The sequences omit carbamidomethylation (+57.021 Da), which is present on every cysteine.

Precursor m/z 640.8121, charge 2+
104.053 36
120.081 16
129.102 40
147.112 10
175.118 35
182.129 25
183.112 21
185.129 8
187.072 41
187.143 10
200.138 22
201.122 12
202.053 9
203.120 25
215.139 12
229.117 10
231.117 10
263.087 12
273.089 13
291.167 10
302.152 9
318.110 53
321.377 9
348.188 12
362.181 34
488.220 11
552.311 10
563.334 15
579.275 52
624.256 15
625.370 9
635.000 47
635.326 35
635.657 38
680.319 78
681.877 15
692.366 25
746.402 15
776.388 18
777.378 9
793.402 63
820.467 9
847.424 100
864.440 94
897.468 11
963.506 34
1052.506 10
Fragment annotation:
imm M	104.053
y_1-H2O	129.102
y_1	147.112
int. AI	185.129
b_2	187.072
int. IT-CO	187.143
int. MV-CO	203.120
int. IT	215.139
int. MV	231.117
y_3	291.167
int. MVA	302.152
b_3	318.110
y_4	348.188
b_5	488.220
y_7	579.275
y_8	680.319
y_9-NH3	776.388
y_9	793.402
y_10-NH3	847.424
y_10	864.440
y_11	963.506
Likeliest peptide: GEMVAITGSSGSGK
Reliability: 99%
PTMs: none | Formula: C51H89N15O21S | Cleavages seen: 9 of 13 | Source protein: ABC transporter domain-containing protein (BATR1942_20275, A0ABM5M4A2) | Observed mass: 1279.610 Da

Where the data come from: The biological source of the sample is Bacillus atrophaeus ATCC 9372. Shotgun proteomics was used to catalogue the proteome of Bacillus atrophaeus spores, a biological indicator used to test decontamination procedures. Four spore protein samples were analysed. Sample conditions: strain: ATCC 9372; material: spores; extract: SDS-PAGE single band, trypsin digest. The sample was digested using trypsin. Which instrument? Q Exactive HF.